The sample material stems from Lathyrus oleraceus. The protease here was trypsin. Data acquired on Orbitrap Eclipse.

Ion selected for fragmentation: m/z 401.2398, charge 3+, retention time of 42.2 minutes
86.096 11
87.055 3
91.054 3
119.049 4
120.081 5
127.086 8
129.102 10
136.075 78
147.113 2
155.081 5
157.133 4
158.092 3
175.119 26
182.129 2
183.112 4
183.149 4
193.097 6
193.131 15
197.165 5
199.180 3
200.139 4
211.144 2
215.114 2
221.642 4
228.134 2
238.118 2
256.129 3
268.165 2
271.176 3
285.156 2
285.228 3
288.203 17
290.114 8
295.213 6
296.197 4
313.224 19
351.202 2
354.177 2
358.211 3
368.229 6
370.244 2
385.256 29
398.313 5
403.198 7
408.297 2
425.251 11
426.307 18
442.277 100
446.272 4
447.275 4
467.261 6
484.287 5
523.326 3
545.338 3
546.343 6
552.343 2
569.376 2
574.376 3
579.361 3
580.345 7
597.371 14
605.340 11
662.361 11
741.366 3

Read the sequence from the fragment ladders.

Precursor (3+) at m/z 401.2398: neutral mass 1200.698 Da.

y-ion series, C-terminus onward, starting at 19.018 (water plus a proton):
y1 175.119: +156.101 = R
y2 288.203: +113.084 = L/I
y3 385.256: +97.053 = P
y4 442.277: +57.021 = G
y5 605.340: +163.063 = Y
y6 662.361: +57.021 = G
Delta mass, final y ion to intact peptide (MH+): 539.34 = a stretch that the mass alone does not identify

b-ion ladder, read starting at the N-terminus, from a single proton (1.007):
b2 200.139: +199.132 = a mass that would fit A + K
b3 313.224: +113.085 = L/I
b4 426.307: +113.083 = L/I
b6 597.371: +171.064 = a mass that would fit G + N

Joining the ladders at b 426.307 and y 662.361: 114.04 = N

Sequence with mass gaps: (199.132 Da)LLNGYGPLR. Mass does not tell L from I, so L stands for either.

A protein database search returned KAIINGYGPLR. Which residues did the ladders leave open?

199.132 = KA (calculated 199.132)
Whole peptide: calculated 1200.698 Da, measured 1200.698.

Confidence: confident
Annotation: y4 (442.277), immonium Y (136.075), y3 (385.256), y1 (175.119), b3 (313.224), b4 (426.307), y2 (288.203), y3²⁺ (193.131), b6 (597.371), y4-NH3 (425.251), y5 (605.340), immonium L/I (86.096), y6 (662.361), int(GP-CO) (127.086), b6-NH3 (580.345), b3-H2O (295.213), y3-NH3 (368.229), a4 (398.313), int(GP) (155.081), b2 (200.139), b3-NH3 (296.197), int(PL-CO) (183.149), b2-NH3 (183.112), y4²⁺ (221.642), y1-NH3 (158.092), b6-H2O (579.361), a3 (285.228), y2-NH3 (271.176), immonium N (87.055), b5-NH3 (523.326), int(IN) (228.134), a6 (569.376), b2-H2O (182.129), int(ING) (285.156), b4-H2O (408.297), int(GPL) (268.165), int(PL) (211.144)